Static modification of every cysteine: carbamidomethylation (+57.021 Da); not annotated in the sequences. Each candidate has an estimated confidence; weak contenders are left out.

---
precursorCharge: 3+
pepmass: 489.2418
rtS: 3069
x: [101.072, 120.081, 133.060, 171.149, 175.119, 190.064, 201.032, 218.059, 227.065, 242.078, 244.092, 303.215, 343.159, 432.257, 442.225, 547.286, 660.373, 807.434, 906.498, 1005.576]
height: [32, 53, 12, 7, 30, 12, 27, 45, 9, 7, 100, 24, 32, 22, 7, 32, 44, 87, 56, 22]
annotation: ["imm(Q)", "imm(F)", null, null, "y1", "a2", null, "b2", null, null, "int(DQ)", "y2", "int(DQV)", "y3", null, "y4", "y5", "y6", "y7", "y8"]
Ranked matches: {"GCDQVVFLDEKR": 0.99}
Modified residues: only the fixed ones
Chemical formula: C62H100N18O21S
Explained intensity: 90%
Backbone bonds with an ion: 9 of 11
Protein match: branched-chain-amino-acid transaminase (ilvE, A0A4Y4B6E4)
Location: 229-240
Order taken from the database: G1-C2, D3-Q4

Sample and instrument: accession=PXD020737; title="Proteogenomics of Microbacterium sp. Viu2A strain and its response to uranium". Species of origin: Microbacterium sp. Conditions of this sample: strain: Viu2A. Peptides were generated by digestion with trypsin. These spectra were measured on Q Exactive HF.